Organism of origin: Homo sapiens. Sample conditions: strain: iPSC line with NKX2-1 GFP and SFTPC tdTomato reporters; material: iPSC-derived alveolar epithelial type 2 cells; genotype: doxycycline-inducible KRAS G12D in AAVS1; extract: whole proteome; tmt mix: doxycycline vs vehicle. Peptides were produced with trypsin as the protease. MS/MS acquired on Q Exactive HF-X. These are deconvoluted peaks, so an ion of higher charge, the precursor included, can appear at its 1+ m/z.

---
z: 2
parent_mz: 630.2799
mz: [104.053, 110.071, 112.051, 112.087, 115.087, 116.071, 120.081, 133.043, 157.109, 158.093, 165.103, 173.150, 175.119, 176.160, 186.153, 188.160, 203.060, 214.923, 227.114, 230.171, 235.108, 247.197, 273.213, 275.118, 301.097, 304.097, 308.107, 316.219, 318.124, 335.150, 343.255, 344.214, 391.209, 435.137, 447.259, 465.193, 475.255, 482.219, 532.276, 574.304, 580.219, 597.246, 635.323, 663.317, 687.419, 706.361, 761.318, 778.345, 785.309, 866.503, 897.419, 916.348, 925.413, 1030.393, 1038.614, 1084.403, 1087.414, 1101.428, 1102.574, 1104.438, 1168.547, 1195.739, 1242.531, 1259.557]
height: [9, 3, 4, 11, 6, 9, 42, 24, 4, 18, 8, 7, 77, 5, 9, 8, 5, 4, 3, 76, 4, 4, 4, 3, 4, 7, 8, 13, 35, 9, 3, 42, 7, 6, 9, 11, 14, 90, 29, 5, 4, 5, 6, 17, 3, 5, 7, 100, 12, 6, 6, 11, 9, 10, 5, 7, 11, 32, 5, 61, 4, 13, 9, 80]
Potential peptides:
1) (tmt)-NMGMDFC(cam)R 99%
Chemical formula: C48[13C]4H83N14[15N]O15S3
Monoisotopic mass: 1258.5460 Da
Precursor error: -0.6 ppm
Backbone bonds with an ion: 7 of 7
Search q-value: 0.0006
Source protein: Procollagen-lysine,2-oxoglutarate 5-dioxygenase 2 (PLOD2, O00469)
Location: 373-380
Protein's organism: Homo sapiens
Precursor neutral mass: 1258.545 Da
Order taken from the database: none
Peak annotations: b5 = 778.345, y3 = 482.219, p = 1259.557, y1 = 175.119, cleaved tag = 230.171, immonium F = 120.081, b1 = 344.214, y2-NH3 = 318.124, b3 = 532.276, immonium C(cam) = 133.043, y1-NH3 = 158.093, b4 = 663.317, b2 = 475.255, a1 = 316.219, y6 = 785.309, immonium R-NH3 = 112.087, y7 = 916.348, y3-NH3 = 465.193, a2 = 447.259, immonium M = 104.053, b6 = 925.413, y2 = 335.150, int. FC(cam) = 308.107, int. GMD = 304.097, b5-NH3 = 761.318, int. MGMD = 435.137, a6 = 897.419, a4 = 635.323, y4 = 597.246, y4-NH3 = 580.219, y1-H2O = 157.109